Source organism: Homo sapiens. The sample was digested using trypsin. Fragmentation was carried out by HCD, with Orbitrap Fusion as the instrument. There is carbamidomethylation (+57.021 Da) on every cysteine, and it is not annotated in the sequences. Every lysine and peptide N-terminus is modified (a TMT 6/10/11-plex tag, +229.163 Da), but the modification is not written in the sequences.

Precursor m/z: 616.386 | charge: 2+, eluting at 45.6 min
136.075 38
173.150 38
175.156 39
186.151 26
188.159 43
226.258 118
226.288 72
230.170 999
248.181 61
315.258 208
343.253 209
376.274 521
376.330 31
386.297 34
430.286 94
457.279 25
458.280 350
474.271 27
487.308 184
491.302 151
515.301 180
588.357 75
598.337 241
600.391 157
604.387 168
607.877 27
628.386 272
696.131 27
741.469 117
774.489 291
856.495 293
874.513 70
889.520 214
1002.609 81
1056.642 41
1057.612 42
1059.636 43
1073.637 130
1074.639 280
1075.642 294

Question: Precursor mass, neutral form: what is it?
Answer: Neutral mass: 1230.757 Da; formula: (m/z − 1.00728) × 2.

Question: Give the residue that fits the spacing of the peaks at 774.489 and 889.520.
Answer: Spacing 115.031 -> aspartate (D), residue mass 115.027.

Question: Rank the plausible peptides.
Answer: IDGIIDK
Chance of being right: 98%

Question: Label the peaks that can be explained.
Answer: 376.274 [y1], 491.302 [y2], 604.387 [y3], 774.489 [y5], 889.520 [y6], 343.253 [b1], 458.280 [b2], 515.301 [b3], 628.386 [b4], 741.469 [b5], 856.495 [b6], 474.271 [y2-NH3], 315.258 [a1], 430.286 [a2], 487.308 [a3], 600.391 [a4], 607.877 [precursor-NH3++], 230.170 [whole tag]

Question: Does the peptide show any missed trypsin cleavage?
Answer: None present.

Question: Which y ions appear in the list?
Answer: y1, y2, y3, y5 and y6.